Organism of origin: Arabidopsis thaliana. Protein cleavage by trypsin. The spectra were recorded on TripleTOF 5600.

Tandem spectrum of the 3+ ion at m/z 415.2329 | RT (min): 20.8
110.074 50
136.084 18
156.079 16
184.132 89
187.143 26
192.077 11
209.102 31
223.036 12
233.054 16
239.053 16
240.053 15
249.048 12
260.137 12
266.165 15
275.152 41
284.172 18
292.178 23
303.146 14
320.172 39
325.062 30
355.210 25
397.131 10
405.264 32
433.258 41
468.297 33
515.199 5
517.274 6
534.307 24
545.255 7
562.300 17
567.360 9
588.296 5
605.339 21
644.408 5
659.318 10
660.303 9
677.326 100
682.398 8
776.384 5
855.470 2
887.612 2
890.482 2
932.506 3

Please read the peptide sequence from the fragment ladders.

Precursor m/z = 415.2329, charge = 3+, neutral mass = 1242.677 Da.

y series from the C-terminal end, starting value H2O + H+ (19.018):
y2 284.172: +265.154 = a mass that would fit H + K
y3 355.210: +71.038 = A
y4 468.297: +113.087 = L/I
y5 567.360: +99.063 = V
y6 682.398: +115.038 = D
Interval from the last y ion to the full peptide (MH+): 561.29 = residues not identified by this step

b series from the N-terminal end, starting value H+ (1.007):
b2 320.172: +319.165 = a mass that would fit R + Y
b3 433.258: +113.086 = L/I
b4 562.300: +129.042 = E
b5 677.326: +115.026 = D
b6 776.384: +99.058 = V

Putting the steps together: <gap 319.165>LEDVLA<gap 265.154>. This is not a full sequence. Read L as L or I.

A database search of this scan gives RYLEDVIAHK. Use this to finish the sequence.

The gap of 319.165 is RY, calculated 319.164.
The gap of 265.154 is HK, calculated 265.154.
Calculated mass 1242.672 Da; observed 1242.677 Da.

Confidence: firm, 99%
Fragment annotation:
| m/z | ion |
|---|---|
| 677.326 | b(5) |
| 433.258 | b(3) |
| 320.172 | b(2) |
| 468.297 | y(4) |
| 405.264 | a(3) |
| 209.102 | internal AH |
| 355.210 | y(3) |
| 534.307 | a(4) |
| 292.178 | a(2) |
| 284.172 | y(2) |
| 562.300 | b(4) |
| 303.146 | b(2)-NH3 |
| 659.318 | b(5)-H2O |
| 567.360 | y(5) |
| 660.303 | b(5)-NH3 |
| 682.398 | y(6) |
| 776.384 | b(6) |